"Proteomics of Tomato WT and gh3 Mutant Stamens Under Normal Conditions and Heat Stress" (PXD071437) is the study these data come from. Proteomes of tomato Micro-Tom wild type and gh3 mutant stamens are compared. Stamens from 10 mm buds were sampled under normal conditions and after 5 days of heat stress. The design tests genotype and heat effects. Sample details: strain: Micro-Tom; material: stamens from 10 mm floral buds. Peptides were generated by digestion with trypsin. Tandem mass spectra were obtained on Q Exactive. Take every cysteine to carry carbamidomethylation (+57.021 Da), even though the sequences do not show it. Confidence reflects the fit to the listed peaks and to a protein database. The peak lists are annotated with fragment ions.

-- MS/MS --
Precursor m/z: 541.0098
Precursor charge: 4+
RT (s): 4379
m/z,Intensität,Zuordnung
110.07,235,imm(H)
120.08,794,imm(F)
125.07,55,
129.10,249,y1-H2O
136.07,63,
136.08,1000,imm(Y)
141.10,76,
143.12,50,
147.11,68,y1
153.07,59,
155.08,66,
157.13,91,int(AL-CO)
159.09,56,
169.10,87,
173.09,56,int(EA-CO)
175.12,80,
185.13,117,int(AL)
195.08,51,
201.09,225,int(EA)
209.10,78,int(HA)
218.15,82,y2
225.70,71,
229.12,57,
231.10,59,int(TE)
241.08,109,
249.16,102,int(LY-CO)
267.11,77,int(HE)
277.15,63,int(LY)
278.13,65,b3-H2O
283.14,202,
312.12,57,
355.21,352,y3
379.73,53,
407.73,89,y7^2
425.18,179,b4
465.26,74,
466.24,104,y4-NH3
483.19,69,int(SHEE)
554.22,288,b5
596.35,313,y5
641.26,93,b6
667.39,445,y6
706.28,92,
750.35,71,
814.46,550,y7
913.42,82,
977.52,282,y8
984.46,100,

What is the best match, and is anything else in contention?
{"ASHEESTEEALYFALQHAK": 0.99}